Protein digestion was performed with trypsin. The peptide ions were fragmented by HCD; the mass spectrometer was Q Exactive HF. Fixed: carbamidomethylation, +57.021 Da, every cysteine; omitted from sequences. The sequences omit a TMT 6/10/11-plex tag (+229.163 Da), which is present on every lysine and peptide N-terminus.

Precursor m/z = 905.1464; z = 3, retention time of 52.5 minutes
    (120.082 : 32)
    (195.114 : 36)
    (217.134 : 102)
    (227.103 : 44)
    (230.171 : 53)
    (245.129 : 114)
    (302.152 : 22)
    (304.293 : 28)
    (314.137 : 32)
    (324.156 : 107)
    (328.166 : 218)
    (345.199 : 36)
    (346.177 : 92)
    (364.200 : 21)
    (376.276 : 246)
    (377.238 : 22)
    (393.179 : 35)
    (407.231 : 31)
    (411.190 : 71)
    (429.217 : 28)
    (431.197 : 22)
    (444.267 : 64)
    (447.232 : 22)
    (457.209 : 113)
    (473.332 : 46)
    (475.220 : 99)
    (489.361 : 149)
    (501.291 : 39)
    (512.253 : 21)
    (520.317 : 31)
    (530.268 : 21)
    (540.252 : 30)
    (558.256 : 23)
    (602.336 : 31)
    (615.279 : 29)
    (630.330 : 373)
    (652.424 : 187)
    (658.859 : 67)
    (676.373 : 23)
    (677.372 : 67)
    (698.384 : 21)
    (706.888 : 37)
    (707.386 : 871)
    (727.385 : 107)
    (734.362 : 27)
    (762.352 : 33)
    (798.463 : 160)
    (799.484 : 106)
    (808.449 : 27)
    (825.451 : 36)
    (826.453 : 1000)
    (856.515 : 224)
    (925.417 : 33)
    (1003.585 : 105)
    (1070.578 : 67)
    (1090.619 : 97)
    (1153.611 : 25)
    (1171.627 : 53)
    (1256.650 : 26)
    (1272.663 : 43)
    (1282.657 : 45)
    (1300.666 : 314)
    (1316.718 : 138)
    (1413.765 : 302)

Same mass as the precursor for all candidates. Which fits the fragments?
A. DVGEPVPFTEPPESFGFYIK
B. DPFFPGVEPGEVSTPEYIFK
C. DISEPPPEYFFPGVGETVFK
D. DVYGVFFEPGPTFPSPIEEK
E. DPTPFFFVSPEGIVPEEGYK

Answer: A

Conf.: near certain
Fragment annotation: 376.276 = y1 | 489.361 = y2 | 652.424 = y3 | 856.515 = y5 | 1003.585 = y6 | 1090.619 = y7 | 1316.718 = y9 | 658.859 = y9++ | 1413.765 = y10 | 707.386 = y10++ | 345.199 = b1 | 444.267 = b2 | 501.291 = b3 | 630.330 = b4 | 727.385 = b5 | 826.453 = b6 | 1070.578 = b8 | 1171.627 = b9 | 1300.666 = b10 | 698.384 = y10-H2O++ | 808.449 = b6-H2O | 1153.611 = b9-H2O | 1282.657 = b10-H2O | 602.336 = a4 | 798.463 = a6 | 1272.663 = a10 | 195.114 = internal-PP | 217.134 = internal-PF-CO | 227.103 = internal-EP | 245.129 = internal-PF | 314.137 = internal-PES | 324.156 = internal-EPP | 328.166 = internal-PFT-H2O | 346.177 = internal-PFT | 411.190 = internal-PPES | 475.220 = internal-PFTE | 558.256 = internal-PPESF | 615.279 = internal-PPESFG | 120.082 = imm. F | 230.171 = whole tag